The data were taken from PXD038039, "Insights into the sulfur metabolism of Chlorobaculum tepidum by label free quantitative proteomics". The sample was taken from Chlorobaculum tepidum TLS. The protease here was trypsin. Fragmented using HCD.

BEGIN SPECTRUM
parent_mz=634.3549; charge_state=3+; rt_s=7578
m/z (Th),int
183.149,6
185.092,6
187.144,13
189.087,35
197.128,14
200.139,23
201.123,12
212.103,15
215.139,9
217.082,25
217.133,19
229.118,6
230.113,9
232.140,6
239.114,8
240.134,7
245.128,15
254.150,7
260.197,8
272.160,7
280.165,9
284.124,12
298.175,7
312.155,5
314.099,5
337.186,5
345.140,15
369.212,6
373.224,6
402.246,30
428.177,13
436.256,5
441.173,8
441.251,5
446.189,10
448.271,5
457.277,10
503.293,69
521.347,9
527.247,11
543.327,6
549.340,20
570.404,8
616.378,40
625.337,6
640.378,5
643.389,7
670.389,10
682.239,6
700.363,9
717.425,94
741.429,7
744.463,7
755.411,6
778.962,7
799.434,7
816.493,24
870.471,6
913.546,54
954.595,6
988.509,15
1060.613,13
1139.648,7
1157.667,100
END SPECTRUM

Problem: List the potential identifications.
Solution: SEQTVAKPFPVTITGLGR - almost certain, 99%

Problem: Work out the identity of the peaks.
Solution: 187.144 int TI-CO | 189.087 a2+ | 197.128 int PV | 200.139 int AK | 201.123 int TV | 212.103 int QT-H2O | 215.139 int TI | 217.082 b2+ | 217.133 int PF-CO | 230.113 int QT | 232.140 y2+ | 245.128 int PF | 254.150 int TVA-H2O | 272.160 int TVA | 280.165 int PVT-H2O | 298.175 int PVT | 345.140 b3+ | 373.224 int KPF | 402.246 y4+ | 428.177 b4-H2O+ | 441.251 int PFPV | 446.189 b4+ | 448.271 y9-H2O++ | 457.277 y9++ | 503.293 y5+ | 527.247 b5-H2O+ | 616.378 y6+ | 643.389 y12++ | 670.389 y13-NH3++ | 717.425 y7+ | 778.962 y15++ | 816.493 y8+ | 913.546 y9+ | 988.509 b9+ | 1060.613 y10+ | 1139.648 y11-H2O+ | 1157.667 y11+

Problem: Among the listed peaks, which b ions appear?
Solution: b2, b3, b4 and b9.

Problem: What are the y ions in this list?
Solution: y2, y4, y5, y6, y7, y8, y9, y10, y11, y12 and y15.